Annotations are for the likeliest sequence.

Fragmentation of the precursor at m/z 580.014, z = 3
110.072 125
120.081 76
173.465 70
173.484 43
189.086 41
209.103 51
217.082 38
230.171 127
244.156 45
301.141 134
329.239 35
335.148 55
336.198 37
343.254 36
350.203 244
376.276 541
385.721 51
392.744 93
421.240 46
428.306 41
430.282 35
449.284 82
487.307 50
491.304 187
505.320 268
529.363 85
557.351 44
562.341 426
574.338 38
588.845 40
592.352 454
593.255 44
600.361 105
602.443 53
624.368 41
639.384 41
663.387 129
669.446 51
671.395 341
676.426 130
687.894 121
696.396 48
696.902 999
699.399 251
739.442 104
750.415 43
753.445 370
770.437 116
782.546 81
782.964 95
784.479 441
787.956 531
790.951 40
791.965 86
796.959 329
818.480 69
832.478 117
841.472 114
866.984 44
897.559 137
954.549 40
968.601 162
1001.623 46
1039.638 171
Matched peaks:
y(1) +K(+229.16)	376.276
y(2) +D	491.304
y(3) +A	562.341
y(4) +H	699.399
y(4)^2+	350.203
y(5) +A	770.437
y(5)^2+	385.721
y(6) +A	841.472
y(6)^2+	421.240
y(7) +L	954.549
b(4)	600.361
b(5) +A	671.395
b(6) +L	784.479
b(7) +L	897.559
b(8) +A	968.601
b(9) +A	1039.638
b(10)^2+ +H	588.845
b(11)^2+ +A	624.368
a(2)	430.282
parent-NH3^3+	574.338
AH internal	209.103
imm(H)	110.072
whole tag	230.171
Suggested sequence: (+229.16)-DLAAALLAAHADK(+229.16)
ID confidence: secure, 98%
PTMs: a TMT 6/10/11-plex tag on the N-terminus and a TMT 6/10/11-plex tag on K13
Calculated monoisotopic mass: 1737.0191 Da
Explained intensity: 42%
Bond coverage: 9 of 12
Measured neutral mass: 1737.020 Da
Order taken from the database: D1-A4

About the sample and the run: The sample derives from Chlamydomonas reinhardtii. Sample details: material: extracellular vesicles from culture medium. The proteins had been digested by trypsin. Tandem mass spectra were obtained on Orbitrap Fusion by means of HCD fragmentation.